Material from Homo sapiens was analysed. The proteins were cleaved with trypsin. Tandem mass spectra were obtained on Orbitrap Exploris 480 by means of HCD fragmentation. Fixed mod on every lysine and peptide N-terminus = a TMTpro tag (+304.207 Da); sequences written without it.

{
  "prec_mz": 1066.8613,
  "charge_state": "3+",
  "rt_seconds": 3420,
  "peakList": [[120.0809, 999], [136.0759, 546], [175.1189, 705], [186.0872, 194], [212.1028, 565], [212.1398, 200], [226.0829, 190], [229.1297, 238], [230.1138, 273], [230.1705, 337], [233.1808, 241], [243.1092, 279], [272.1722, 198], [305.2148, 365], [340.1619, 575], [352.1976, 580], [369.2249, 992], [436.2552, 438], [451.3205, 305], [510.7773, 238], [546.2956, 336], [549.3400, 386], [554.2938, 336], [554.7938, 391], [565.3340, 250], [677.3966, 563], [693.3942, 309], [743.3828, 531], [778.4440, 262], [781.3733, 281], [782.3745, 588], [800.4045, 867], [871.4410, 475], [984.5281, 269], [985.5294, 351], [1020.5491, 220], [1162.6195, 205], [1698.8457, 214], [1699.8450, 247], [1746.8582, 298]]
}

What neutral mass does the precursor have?
With 1.00728 as the proton mass, (m/z − 1.00728) × 3 = 3197.562 Da.

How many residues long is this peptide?
The peptide is 26 residues long.

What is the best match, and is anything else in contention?
MLQTQNAAFQPNQYQM[+15.9949]LAGPGGYPPR
Confidence: confident, 99%

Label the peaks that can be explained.
| m/z | ion |
|---|---|
| 175.1189 | y1 |
| 272.1722 | y2 |
| 369.2249 | y3 |
| 743.3828 | y7 |
| 800.4045 | y8 |
| 871.4410 | y9 |
| 984.5281 | y10 |
| 436.2552 | b1 |
| 549.3400 | b2 |
| 677.3966 | b3 |
| 778.4440 | b4 |
| 1020.5491 | b6 |
| 1162.6195 | b8 |
| 352.1976 | y3-NH3 |
| 186.0872 | int(NA) |
| 212.1028 | int(PN) |
| 230.1138 | int(QT) |
| 243.1092 | int(QN) |
| 340.1619 | int(QPN) |
| 120.0809 | imm(F) |
| 136.0759 | imm(Y) |
| 305.2148 | cleaved tag |